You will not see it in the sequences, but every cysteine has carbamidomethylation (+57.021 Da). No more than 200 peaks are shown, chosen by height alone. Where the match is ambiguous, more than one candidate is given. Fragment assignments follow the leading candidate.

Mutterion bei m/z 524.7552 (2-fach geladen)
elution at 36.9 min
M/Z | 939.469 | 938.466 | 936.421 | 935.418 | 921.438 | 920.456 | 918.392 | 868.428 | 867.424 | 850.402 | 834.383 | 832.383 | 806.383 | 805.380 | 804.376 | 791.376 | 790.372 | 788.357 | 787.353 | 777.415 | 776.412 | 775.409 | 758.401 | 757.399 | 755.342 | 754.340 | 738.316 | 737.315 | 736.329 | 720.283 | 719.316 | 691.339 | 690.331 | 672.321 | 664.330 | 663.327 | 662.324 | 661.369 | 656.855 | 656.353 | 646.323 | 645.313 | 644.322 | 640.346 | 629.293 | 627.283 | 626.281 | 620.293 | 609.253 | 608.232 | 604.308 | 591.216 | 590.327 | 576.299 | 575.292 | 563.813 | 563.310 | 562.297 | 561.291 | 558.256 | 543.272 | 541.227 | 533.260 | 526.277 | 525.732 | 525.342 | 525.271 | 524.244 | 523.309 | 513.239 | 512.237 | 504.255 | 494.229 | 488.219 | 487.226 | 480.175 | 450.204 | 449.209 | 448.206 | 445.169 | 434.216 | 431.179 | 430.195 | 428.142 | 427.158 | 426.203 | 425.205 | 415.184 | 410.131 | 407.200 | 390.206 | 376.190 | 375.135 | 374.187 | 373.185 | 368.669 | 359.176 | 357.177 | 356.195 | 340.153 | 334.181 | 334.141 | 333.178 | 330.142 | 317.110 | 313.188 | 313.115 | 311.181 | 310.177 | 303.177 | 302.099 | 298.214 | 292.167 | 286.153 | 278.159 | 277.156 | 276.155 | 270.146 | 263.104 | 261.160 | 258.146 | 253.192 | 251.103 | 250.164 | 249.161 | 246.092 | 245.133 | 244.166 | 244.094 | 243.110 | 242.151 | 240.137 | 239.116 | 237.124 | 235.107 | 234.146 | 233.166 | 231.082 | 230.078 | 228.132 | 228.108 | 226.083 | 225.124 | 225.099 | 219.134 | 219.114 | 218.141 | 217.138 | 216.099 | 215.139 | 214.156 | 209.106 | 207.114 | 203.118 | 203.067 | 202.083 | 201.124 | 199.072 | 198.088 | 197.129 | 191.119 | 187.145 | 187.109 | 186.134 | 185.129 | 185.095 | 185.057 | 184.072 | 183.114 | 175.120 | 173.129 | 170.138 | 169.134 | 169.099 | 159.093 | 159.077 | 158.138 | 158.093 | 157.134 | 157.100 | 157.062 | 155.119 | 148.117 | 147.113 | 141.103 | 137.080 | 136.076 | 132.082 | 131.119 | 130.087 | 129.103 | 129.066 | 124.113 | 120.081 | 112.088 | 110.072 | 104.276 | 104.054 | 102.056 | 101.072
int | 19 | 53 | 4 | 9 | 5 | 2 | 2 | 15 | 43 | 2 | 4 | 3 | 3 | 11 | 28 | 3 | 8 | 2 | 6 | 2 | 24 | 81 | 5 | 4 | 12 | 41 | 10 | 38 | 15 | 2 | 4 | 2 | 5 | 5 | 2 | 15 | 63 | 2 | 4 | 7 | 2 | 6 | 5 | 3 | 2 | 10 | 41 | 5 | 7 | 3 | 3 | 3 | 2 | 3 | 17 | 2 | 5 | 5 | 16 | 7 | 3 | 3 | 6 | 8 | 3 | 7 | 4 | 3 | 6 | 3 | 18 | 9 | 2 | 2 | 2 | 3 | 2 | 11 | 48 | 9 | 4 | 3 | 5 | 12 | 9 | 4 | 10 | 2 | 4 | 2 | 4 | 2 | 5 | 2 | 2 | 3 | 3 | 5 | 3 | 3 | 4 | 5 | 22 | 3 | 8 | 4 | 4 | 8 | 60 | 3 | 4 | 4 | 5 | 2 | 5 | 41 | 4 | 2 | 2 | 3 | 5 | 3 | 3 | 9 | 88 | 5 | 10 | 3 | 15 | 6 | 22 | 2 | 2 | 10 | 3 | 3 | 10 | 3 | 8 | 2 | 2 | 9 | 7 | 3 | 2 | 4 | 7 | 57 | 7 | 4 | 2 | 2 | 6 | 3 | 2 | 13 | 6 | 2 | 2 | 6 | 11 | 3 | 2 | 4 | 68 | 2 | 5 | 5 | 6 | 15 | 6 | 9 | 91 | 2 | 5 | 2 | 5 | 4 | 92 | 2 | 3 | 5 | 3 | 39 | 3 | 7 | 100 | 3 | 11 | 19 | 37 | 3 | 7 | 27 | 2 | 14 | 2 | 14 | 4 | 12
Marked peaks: [(217.14, "a2"), (448.21, "y4"), (147.11, "y1"), (129.10, "y1-H2O"), (804.38, "y7"), (333.18, "y3"), (130.09, "y1-NH3"), (561.29, "y5"), (104.05, "imm(M)"), (805.38, "y7 isotope"), (449.21, "y4 isotope"), (245.13, "b2"), (935.42, "y8"), (218.14, "a2 isotope"), (787.35, "y7-NH3"), (690.33, "y6"), (430.20, "y4-H2O"), (672.32, "y6-H2O"), (258.15, "y2-H2O"), (562.30, "y5 isotope"), (102.06, "imm(E)"), (276.16, "y2"), (936.42, "y8 isotope"), (334.18, "y3 isotope"), (431.18, "y4-NH3"), (806.38, "y7 2nd isotope"), (359.18, "b3"), (148.12, "y1 isotope"), (488.22, "b4"), (788.36, "y7-NH3 isotope"), (691.34, "y6 isotope"), (918.39, "y8-NH3")]
Proposed peptide: LMNEIN(deam)GEK
Match confidence: confident, 99%
Modifications: deamidation on N6
Formula: C43H73N11O17S
Theoretical neutral mass: 1047.4907 Da
Error: +4.9 ppm
Share of listed intensity explained: 18%
Cleavages seen: 8 of 8
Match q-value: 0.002
Protein: Cytochrome B pre-mRNA-processing protein 6 (CAALFM_C207800WA, Q5A2K4)
Protein positions: 89-97
Species: Candida albicans
Observed mass: 1047.496 Da
Order not shown by the fragments: none

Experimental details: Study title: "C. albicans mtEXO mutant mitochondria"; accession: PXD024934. Biological source: Candida albicans. Conditions of this sample: material: isolated mitochondria; extract: FASP trypsin digest. Enzyme: trypsin. Data were collected with HCD fragmentation on LTQ Orbitrap Elite.